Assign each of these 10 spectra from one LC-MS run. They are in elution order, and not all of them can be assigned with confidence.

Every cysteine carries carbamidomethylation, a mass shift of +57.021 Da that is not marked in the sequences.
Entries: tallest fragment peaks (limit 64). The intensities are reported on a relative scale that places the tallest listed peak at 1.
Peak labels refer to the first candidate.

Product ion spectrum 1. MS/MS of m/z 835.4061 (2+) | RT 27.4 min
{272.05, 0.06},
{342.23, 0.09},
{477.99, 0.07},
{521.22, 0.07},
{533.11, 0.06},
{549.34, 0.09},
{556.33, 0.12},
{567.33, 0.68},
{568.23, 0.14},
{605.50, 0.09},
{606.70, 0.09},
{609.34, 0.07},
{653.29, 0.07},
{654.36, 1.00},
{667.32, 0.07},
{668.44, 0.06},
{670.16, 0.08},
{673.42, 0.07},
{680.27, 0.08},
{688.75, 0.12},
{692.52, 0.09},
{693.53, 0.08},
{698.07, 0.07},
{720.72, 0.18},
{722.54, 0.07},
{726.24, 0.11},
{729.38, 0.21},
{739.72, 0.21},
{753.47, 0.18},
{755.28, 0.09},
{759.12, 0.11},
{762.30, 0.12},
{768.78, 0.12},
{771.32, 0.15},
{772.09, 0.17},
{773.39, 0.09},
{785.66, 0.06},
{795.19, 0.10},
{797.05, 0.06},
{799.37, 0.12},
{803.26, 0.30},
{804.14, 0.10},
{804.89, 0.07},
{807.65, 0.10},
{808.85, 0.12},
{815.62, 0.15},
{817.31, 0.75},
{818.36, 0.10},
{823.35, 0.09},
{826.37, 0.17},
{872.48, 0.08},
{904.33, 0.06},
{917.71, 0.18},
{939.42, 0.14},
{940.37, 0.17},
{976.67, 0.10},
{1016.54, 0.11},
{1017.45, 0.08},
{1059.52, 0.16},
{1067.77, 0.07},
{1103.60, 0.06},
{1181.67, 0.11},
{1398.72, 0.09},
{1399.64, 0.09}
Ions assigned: 567.33: y5, 654.36: y6 +S, 753.47: y7 +V, 939.42: y8 +W, 1181.67: y11 +GGQ, 729.38: y13 2+ +EM(+15.99), 342.23: b3 +IVE, 1016.54: b9, 1103.60: b10 +S, 698.07: b13 2+ +PGH, 549.34: y5-H2O, 826.37: precursor-H2O 2+, 568.23: y5 13C, 1017.45: b9 13C
Ranking:
1. IVEM(+15.99)GGQWVSPGHEK: confident
Error: +2.8 ppm; Intensity explained: 35%; Protein's organism: Cutibacterium granulosum

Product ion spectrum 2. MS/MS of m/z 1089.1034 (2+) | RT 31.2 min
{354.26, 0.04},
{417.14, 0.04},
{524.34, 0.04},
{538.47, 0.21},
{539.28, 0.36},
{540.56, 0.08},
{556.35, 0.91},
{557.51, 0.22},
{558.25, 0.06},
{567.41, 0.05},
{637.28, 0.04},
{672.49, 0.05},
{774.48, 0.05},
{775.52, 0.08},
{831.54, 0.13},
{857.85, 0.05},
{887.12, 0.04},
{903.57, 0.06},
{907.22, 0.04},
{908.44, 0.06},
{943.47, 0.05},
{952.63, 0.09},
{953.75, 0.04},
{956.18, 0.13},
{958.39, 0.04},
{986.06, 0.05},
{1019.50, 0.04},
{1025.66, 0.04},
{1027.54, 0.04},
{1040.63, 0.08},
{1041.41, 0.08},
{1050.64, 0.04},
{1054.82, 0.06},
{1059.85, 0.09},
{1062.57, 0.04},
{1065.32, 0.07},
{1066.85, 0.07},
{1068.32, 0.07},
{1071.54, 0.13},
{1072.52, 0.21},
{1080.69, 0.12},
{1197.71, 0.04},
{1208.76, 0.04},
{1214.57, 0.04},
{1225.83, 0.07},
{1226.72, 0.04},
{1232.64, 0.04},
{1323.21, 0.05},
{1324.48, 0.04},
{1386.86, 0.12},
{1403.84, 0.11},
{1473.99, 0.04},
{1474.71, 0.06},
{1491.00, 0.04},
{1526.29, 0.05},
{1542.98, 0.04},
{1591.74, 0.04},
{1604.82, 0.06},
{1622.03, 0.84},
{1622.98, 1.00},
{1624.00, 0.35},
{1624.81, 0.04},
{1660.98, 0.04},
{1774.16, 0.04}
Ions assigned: 556.35: y5, 1403.84: y13, 558.25: b5, 774.48: b7 +SE, 1225.83: b11, 1622.03: b15, 354.26: y3-NH3, 538.47: y5-H2O, 539.28: y5-NH3, 1386.86: y13-NH3, 540.56: b5-H2O, 1208.76: b11-NH3, 1604.82: b15-NH3, 1197.71: a11, 952.63: y9 or b9-H2O, 557.51: y5 13C, 1226.72: b11 13C, 1622.98: b15 13C
Ranking:
1. LHHIGSEPVRVPLADQGPVR: fairly confident
Error: +2.6 ppm; Intensity explained: 59%

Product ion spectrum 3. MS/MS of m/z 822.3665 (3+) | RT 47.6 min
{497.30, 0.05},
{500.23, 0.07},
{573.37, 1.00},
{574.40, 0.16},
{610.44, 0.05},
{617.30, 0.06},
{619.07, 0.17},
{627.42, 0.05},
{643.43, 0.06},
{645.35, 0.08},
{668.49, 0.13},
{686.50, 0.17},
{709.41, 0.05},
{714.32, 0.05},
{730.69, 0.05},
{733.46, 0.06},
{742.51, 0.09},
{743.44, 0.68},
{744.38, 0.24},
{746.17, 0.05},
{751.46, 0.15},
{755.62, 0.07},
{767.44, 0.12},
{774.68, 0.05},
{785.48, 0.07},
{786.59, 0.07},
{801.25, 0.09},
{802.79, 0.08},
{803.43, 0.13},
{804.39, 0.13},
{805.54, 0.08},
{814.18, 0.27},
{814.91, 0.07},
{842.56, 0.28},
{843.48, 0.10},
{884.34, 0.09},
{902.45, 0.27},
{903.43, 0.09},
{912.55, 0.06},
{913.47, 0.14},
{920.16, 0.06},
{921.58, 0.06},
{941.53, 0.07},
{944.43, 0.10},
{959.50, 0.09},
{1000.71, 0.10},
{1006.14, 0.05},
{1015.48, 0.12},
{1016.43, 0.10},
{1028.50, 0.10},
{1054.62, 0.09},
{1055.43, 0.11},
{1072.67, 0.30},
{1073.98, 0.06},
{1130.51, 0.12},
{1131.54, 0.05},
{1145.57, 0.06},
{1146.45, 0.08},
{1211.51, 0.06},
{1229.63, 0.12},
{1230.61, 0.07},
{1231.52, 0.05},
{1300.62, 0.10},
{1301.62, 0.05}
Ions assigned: 744.38: y5, 944.43: y7 +TV, 1015.48: y8 +A, 1130.51: y9 +D, 1229.63: y10 +V, 1300.62: y11 +A, 643.43: b5, 742.51: b6 +V, 1028.50: b9 +SAQ, 619.07: b11 2+ +HA, 668.49: b12 2+ +V, 941.53: b17 2+, 1146.45: b20 2+ +MYD, 1016.43: y8 13C, 1131.54: y9 13C, 1230.61: y10 13C, 1301.62: y11 13C
Ranking:
1. STMHWVSAQHAVDATVCMYDR: confident
Error: +2.2 ppm; Intensity explained: 22%

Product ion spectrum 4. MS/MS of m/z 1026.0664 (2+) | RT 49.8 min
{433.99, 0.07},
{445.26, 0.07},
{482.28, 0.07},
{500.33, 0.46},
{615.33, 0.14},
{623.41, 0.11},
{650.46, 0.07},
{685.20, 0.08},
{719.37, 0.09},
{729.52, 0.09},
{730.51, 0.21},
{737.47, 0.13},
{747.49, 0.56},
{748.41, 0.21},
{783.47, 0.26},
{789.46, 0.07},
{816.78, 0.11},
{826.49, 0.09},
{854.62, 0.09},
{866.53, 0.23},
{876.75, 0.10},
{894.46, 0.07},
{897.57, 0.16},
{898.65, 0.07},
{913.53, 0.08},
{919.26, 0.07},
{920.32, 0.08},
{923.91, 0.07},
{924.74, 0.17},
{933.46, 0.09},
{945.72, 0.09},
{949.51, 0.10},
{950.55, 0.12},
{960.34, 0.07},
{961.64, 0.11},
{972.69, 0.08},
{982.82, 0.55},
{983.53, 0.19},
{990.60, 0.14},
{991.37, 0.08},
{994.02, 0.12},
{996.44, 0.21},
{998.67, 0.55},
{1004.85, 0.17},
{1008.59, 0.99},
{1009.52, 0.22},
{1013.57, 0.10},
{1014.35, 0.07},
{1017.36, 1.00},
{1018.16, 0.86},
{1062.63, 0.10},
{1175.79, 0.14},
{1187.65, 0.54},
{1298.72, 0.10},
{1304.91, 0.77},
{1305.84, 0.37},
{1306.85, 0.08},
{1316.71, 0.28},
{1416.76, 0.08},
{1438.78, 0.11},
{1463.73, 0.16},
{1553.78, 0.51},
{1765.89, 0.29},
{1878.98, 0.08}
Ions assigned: 789.46: y7, 961.64: y9 +AT, 1062.63: y10 +T, 1175.79: y11 +I, 1304.91: y12 +E, 747.49: b7, 445.26: y4-NH3, 615.33: b6-NH3, 729.52: b7-H2O, 972.69: b9-NH3, 719.37: a7, 1017.36: precursor-H2O 2+, 748.41: b7 13C, 1305.84: y12 13C
Ranking:
1. RPLHAGDEITATLTITSVR: fairly confident
Error: +0.6 ppm; Intensity explained: 28%; Protein's organism: Cutibacterium granulosum

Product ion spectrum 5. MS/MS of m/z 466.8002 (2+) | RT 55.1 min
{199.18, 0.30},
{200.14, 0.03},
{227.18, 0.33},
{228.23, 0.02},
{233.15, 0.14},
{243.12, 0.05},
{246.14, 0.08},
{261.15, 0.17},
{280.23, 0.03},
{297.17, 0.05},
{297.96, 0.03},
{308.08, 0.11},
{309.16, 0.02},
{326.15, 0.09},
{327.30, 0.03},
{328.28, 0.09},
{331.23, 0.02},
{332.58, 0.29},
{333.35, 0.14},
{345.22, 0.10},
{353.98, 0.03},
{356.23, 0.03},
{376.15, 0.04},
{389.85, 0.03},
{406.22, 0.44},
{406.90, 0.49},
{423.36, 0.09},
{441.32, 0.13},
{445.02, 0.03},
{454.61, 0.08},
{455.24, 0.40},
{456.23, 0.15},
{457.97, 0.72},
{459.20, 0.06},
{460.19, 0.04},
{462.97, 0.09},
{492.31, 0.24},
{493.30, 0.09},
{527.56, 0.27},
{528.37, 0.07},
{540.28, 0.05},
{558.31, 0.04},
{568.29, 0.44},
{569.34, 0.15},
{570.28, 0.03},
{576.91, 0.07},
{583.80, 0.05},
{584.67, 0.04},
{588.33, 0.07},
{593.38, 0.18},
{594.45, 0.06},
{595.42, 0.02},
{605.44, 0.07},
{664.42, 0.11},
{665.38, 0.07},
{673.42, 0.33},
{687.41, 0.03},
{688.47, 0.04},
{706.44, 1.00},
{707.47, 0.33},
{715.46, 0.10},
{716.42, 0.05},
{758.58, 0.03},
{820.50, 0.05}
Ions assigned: 246.14: y2 +AR, 345.22: y3 +V, 492.31: y4 +F, 605.44: y5 +L, 706.44: y6 +T, 227.18: b2 +LI, 328.28: b3 +T, 441.32: b4 +L, 687.41: b6 +FV, 758.58: b7 +A, 688.47: y6-H2O, 423.36: b4-H2O, 199.18: a2, 457.97: precursor-H2O 2+, 493.30: y4 13C, 707.47: y6 13C
Ranking:
1. LITLFVAR: confident
Error: +0.4 ppm; Intensity explained: 40%

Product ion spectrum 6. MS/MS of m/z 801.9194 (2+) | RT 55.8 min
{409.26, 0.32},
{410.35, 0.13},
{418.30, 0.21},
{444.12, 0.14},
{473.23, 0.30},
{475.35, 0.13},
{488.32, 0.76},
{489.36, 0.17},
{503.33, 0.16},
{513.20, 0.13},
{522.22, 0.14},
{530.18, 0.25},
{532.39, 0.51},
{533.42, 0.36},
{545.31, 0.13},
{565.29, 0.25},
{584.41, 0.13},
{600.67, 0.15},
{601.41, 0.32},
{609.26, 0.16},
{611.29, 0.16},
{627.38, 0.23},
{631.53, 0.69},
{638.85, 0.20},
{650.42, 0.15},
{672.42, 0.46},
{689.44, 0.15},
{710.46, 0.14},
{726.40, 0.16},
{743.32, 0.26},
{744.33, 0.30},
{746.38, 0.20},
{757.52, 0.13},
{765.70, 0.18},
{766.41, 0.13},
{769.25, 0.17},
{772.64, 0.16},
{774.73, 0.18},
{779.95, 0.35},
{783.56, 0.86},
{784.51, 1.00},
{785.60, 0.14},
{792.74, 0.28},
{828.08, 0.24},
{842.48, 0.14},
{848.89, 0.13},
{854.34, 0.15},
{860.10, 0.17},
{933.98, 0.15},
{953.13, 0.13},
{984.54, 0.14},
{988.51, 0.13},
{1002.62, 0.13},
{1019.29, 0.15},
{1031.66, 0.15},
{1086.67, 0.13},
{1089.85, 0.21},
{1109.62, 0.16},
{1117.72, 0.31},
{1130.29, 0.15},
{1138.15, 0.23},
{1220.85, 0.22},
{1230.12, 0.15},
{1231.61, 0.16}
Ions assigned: 473.23: y4, 601.41: y5 +Q, 672.42: y6 +A, 743.32: y7 +A, 1117.72: y10 +NEM, 1002.62: b10, 584.41: y5-NH3, 726.40: y7-NH3, 842.48: b8-H2O, 984.54: b10-H2O
Ranking:
1. LATSINEMAAQLQGR: fairly confident
Error: +2.9 ppm; Intensity explained: 16%

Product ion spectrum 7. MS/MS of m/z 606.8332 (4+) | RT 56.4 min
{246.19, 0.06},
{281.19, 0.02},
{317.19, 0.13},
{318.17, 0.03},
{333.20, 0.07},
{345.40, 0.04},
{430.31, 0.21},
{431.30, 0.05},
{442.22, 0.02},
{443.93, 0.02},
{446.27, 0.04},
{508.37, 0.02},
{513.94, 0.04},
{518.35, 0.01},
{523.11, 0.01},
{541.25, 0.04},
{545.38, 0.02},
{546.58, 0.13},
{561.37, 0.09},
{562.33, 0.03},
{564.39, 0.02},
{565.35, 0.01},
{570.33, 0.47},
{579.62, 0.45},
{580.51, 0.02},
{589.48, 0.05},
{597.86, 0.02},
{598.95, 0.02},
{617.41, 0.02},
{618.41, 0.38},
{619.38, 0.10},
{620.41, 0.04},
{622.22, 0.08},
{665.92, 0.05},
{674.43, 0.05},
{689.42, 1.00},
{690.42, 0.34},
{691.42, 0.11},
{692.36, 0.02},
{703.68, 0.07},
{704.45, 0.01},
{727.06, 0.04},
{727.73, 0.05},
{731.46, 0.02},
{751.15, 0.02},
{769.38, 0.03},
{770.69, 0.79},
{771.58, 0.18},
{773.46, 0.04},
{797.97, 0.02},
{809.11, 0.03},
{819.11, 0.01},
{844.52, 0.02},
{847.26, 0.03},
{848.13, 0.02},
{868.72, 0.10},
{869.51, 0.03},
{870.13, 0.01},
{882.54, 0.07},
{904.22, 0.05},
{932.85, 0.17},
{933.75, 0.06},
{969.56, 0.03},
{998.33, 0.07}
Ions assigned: 246.19: y2 +AR, 317.19: y3 +A, 430.31: y4 +I, 561.37: y5 +M, 618.41: y6 +G, 689.42: y7 +A, 770.69: b14 2+, 546.58: b15 3+ +P, 868.72: b16 2+ +V, 904.22: b17 2+ +A, 932.85: b18 2+ +G, 773.46: b7-H2O, 431.30: y4 13C, 562.33: y5 13C, 619.38: y6 13C
Ranking:
1. KADLVYTSSPHLLNPVAGMIAAR: confident
Error: +1.7 ppm; Intensity explained: 53%; Protein's organism: Cutibacterium granulosum

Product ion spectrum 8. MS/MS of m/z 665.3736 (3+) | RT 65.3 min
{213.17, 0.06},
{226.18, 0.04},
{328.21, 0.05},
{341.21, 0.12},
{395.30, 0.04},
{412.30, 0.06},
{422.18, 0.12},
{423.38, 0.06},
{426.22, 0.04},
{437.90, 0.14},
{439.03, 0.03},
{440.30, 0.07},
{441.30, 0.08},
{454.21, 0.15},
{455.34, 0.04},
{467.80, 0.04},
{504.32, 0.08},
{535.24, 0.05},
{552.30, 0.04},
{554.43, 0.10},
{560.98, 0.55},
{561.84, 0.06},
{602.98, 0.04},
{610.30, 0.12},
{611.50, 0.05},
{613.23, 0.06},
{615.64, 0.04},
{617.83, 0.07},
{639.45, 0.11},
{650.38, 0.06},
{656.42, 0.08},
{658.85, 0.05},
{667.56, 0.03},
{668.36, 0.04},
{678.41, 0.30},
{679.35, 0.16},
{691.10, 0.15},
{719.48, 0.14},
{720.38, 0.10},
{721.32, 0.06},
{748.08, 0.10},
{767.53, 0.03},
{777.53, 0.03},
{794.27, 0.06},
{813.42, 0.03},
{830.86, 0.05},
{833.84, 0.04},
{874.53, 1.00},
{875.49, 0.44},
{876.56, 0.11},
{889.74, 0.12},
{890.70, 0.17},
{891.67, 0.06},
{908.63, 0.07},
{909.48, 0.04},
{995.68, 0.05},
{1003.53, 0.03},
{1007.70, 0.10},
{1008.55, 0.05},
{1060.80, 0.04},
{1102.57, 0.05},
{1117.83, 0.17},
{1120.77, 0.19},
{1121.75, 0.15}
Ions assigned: 678.41: y5, 777.53: y6 +V, 874.53: y7 +P, 1102.57: y9 +DI, 554.43: b6, 667.56: b7 +L, 1007.70: b10 +PQD, 504.32: b10 2+, 1120.77: b11 +I, 560.98: b11 2+, 639.45: a7, 437.90: y7 2+ or b9-H2O 2+, 679.35: y5 13C, 875.49: y7 13C, 1008.55: b10 13C, 1121.75: b11 13C
Ranking:
1. RGGIAVLPQDIPVPFVCR: confident
Error: +2.9 ppm; Intensity explained: 51%

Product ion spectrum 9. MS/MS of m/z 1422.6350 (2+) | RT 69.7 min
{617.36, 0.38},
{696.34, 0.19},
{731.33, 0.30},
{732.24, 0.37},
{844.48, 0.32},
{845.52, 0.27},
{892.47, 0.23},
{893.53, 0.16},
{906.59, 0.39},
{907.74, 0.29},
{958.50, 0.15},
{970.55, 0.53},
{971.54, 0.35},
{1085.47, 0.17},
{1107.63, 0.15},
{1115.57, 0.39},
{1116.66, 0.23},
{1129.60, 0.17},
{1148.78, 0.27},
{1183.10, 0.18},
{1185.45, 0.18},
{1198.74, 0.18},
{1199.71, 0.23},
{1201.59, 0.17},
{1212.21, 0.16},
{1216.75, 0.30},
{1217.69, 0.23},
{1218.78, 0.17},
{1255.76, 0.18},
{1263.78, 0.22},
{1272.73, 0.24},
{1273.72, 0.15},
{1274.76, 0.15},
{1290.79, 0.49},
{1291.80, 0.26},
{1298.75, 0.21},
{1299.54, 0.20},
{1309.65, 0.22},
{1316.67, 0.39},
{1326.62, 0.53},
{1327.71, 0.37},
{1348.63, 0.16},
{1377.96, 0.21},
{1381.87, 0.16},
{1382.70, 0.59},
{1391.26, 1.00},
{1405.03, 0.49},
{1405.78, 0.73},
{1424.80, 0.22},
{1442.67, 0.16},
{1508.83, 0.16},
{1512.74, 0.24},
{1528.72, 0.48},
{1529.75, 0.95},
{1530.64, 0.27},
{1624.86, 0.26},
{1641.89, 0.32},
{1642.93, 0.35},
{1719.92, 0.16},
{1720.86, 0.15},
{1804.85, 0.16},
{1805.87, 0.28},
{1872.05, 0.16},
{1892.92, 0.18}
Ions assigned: 970.55: y8, 1198.74: y10 +NN, 1326.62: y11 +Q, 1719.92: y14 +FMD, 1272.73: b11, 1309.65: y11-NH3, 892.47: b8-H2O, 1107.63: b10-H2O, 1255.76: b11-NH3, 971.54: y8 13C, 1273.72: b11 13C, 1327.71: y11 13C, 1720.86: y14 13C
Ranking:
1. EFFGTSQLSQFMDQNNPLAEM(+15.99)THR: tentative

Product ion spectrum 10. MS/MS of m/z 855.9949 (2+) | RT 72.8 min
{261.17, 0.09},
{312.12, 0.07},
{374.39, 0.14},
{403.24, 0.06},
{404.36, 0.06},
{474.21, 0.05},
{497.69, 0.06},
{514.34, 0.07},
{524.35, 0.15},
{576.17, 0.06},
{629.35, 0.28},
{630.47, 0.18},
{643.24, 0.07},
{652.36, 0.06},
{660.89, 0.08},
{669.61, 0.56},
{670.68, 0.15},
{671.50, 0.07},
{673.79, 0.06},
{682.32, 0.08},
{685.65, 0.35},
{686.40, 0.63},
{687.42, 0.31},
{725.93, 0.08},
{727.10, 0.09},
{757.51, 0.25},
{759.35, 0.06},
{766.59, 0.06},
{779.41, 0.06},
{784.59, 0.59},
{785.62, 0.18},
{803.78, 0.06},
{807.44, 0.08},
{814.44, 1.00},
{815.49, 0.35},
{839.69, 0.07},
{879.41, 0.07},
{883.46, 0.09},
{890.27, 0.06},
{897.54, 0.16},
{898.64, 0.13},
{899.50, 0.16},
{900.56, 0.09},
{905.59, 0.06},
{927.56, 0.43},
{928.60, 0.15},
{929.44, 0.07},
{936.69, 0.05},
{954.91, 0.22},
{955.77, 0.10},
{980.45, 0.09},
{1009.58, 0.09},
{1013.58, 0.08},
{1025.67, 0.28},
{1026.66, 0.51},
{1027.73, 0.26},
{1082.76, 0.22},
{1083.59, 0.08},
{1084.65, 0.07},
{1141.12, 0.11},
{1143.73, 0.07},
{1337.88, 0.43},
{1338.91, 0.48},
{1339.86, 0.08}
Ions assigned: 403.24: y3 +VER, 629.35: y5 +PE, 686.40: y6 +G, 757.51: y7 +A, 814.44: y8 +G, 927.56: y9 +I, 1026.66: y10 +V, 1337.88: y13 +PTL, 669.61: y13 2+, 725.93: y14 2+ +I, 261.17: b2 +FL, 374.39: b3 +I, 685.65: b6 +PTL, 784.59: b7 +V, 897.54: b8 +I, 1025.67: b10 +GA, 1082.76: b11 +G, 514.34: y4-H2O, 1009.58: y10-NH3, 766.59: b7-H2O, 936.69: b9-H2O, 687.42: y6 13C, 785.62: b7 13C, 815.49: y8 13C, 928.60: y9 13C, 1027.73: y10 13C, 1083.59: b11 13C
Ranking:
1. FLIPTLVIGAGPEVER: confident
Error: +2.1 ppm; Intensity explained: 68%

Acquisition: Species of origin: Cutibacterium granulosum DSM 20700. The protein sample was treated with trypsin for digestion. The instrument was Orbitrap Fusion Lumos, and the fragmentation method was CID. MS2 resolution: low (0.5 m/z tolerance).